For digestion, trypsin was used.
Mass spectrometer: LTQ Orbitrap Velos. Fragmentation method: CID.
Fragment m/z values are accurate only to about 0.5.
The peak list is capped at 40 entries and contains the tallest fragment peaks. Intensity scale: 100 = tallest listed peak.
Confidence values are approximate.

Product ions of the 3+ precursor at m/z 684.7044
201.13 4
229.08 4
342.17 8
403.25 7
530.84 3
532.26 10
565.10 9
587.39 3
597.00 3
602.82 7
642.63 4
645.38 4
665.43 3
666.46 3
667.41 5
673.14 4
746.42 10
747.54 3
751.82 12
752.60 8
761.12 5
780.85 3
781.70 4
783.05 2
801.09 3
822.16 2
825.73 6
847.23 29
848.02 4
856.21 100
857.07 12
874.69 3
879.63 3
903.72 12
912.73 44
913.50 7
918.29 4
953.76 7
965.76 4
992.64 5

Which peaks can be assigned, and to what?
y4	403.25
y5 +E	532.26
y6 +I	645.38
y7 +T	746.42
y9++ +WQ	530.84
y10++ +L	587.39
y15++	856.21
y16++ +L	912.73
b2 +DI	229.08
b3 +L	342.17
b6 +PPE	665.43
b8 +TI	879.63
b9 +L	992.64
b13++	761.12
b17++	953.76
y15-H2O++	847.23
y16-H2O++	903.72
b13-H2O++	751.82
y7 iso1	747.54

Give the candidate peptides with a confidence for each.
DILPPETILWQTIEGQAK (confidence 0.99)

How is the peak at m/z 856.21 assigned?
The identity of the m/z 856.21 peak is y15++: the last 15 residues (PPETILWQTIEGQAK), charge 2+.

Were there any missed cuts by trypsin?
Missed cleavages: none.

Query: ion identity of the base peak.
The peak at m/z 856.21 is assigned to y15++, which represents the last 15 residues (PPETILWQTIEGQAK), charge 2+.